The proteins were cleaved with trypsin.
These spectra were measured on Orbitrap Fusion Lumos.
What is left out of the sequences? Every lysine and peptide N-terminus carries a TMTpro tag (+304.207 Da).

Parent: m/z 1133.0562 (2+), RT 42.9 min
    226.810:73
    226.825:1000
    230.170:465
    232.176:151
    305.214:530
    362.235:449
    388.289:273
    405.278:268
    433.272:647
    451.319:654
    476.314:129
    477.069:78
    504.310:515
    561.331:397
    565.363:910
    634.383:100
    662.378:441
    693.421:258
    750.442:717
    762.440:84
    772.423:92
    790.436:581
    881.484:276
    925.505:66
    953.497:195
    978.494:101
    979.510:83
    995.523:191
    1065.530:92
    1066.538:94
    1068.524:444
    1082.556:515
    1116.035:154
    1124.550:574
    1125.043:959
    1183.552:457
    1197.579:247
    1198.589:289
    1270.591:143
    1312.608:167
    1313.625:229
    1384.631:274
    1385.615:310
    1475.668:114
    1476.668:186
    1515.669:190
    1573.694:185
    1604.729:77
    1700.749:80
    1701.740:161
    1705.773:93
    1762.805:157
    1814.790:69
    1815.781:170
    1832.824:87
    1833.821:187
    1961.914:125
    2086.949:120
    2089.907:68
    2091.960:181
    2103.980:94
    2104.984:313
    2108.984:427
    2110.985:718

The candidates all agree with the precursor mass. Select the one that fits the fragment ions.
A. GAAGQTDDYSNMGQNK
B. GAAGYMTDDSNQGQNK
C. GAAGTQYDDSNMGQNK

C
Matched b and y fragment ions: 20 for A, 12 for B and 25 for C.

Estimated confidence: 0.99
Labelled peaks: 451.319: y1 | 565.363: y2 | 693.421: y3 | 750.442: y4 | 881.484: y5 | 995.523: y6 | 1082.556: y7 | 1197.579: y8 | 1312.608: y9 | 1475.668: y10 | 1832.824: y14 | 362.235: b1 | 433.272: b2 | 504.310: b3 | 561.331: b4 | 662.378: b5 | 790.436: b6 | 953.497: b7 | 1068.524: b8 | 1183.552: b9 | 1270.591: b10 | 1384.631: b11 | 1515.669: b12 | 1700.749: b14 | 1814.790: b15 | 978.494: y6-NH3 | 1065.530: y7-NH3 | 772.423: b6-H2O | 405.278: a2 | 476.314: a3 | 634.383: a5 | 762.440: a6 | 925.505: a7 | 1124.550: precursor-NH3++ | 305.214: whole tag | 1066.538: y7-NH3 13C | 1125.043: precursor-NH3++ 13C | 1198.589: y8 13C | 1476.668: y10 13C | 1701.740: b14 13C | 1833.821: y14 13C